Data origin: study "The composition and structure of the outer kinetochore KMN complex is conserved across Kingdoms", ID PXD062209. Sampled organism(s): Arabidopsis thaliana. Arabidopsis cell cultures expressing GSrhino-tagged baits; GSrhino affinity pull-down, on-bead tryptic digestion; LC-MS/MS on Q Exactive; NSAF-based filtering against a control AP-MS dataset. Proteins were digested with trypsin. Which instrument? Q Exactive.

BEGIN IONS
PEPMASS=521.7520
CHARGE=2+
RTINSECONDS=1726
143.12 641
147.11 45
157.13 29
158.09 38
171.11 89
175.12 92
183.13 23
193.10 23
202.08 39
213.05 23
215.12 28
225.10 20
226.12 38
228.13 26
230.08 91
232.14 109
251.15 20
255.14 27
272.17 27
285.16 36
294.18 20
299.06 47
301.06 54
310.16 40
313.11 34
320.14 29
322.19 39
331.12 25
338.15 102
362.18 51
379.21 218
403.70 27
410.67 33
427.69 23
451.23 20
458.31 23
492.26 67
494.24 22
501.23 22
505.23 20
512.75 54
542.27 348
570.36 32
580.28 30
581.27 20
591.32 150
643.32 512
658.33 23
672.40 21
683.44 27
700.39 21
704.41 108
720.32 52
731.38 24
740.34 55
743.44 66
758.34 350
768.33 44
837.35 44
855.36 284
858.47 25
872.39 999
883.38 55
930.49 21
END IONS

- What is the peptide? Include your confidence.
  1. GINDTYFGR, probability 0.99

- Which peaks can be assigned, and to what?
  872.39: y7; 143.12: a2; 643.32: y5; 758.34: y6; 542.27: y4; 855.36: y7-NH3; 379.21: y3; 232.14: y2; 175.12: y1; 230.08: int. ND; 171.11: b2; 512.75: parent-H2O²⁺; 362.18: y3-NH3; 202.08: int. ND-CO; 158.09: y1-NH3; 285.16: b3; 313.11: int. NDT-H2O; 228.13: int. IN; 331.12: int. NDT; 427.69: y7-H2O²⁺; 501.23: b5

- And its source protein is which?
  Eukaryotic translation initiation factor isoform 4G-2 (EIF(ISO)4G2, O82233), residues 364 to 372; it is shared, with other genes numbering 2.

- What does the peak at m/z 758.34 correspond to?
  m/z 758.34 represents y6, namely the last 6 residues (DTYFGR), charge 1+.

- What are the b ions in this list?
  b2, b3 and b5.